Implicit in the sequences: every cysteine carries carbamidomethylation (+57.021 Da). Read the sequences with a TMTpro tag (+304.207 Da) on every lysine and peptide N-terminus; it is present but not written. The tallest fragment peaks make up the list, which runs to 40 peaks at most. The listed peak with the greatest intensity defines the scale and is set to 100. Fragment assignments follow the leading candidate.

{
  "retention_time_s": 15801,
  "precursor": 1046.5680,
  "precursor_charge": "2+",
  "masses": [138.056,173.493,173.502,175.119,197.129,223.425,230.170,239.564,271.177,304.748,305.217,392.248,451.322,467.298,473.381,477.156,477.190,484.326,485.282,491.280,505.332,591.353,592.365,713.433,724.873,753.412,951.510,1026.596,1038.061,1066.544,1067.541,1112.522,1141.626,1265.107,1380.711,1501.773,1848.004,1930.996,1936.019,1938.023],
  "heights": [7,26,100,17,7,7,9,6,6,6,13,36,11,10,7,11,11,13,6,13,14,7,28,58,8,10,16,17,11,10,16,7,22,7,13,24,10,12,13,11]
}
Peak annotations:
y1: 175.119
y4: 484.326
y6: 713.433
y9: 1026.596
y10: 1141.626
b1: 392.248
b2: 505.332
b3: 592.365
b6: 951.510
b7: 1066.544
y2-NH3: 271.177
y4-NH3: 467.298
prec-NH3 2+: 1038.061
int. PV: 197.129
tag ion: 305.217
Candidate sequences:
* SLSPFDDVVDQTPVIR	99%
Mods: only the fixed ones
Precursor error: +2.0 ppm
Bond coverage: 8 of 15
Source protein: E3 ubiquitin-protein ligase RNF213 (Rnf213, E9Q555)
Neutral mass: 2091.121 Da
Order not shown by the fragments: P4-D6, V8-D10, Q11-T12, P13-I15

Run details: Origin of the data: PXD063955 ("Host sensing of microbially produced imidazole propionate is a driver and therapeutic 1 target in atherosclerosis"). The sample is from Mus musculus. Proteins were proteolysed with trypsin. Setup: Orbitrap Fusion, HCD.